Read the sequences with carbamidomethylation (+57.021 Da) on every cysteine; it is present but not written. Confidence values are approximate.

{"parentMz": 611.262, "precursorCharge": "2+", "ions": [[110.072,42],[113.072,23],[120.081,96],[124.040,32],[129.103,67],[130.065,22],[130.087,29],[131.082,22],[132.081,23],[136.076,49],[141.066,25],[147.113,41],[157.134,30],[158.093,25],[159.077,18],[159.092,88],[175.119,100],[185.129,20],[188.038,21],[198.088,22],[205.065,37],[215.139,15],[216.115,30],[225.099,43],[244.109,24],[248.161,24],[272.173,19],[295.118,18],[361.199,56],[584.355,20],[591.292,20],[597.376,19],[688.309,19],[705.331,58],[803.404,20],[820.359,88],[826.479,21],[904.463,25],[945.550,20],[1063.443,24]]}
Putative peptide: GTGWDNTEWR
Estimated confidence: probable
Lower-ranked matches: nothing close
Modifications: none
Monoisotopic mass: 1220.5210 Da
Bonds covered: 6 of 9
Protein: Phosphoglycerate mutase (NCU04016, Q1K613)
Position in protein: 230-239
Organism: Neurospora crassa
Neutral mass: 1220.509 Da
Stretches of unproven order: G1-T2, G3-W4, T7-E8
Peak labels: a2+ 131.082, b2-H2O+ 141.066, y1-NH3+ 158.093, b2+ 159.077, immonium W 159.092, y1+ 175.119, b3-H2O+ 198.088, int GW-CO 216.115, int GW 244.109, y2+ 361.199, y4+ 591.292, y5-NH3+ 688.309, y5+ 705.331, y6+ 820.359

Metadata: Sample species: Neurospora crassa. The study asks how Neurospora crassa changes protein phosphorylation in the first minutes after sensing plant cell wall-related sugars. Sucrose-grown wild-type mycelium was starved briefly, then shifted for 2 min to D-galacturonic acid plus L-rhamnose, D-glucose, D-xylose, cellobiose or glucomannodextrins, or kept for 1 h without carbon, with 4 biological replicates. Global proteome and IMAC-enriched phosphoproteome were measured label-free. Conditions of this sample: strain: FGSC 2489; genotype: wild type; medium: Vogel's salts, pre-grown on 2% sucrose; treatment: D-galacturonic acid + L-rhamnose; dose: 1 mM each; time: 2 minute. Proteins were proteolysed with trypsin. Mass spectrometer used: Q Exactive.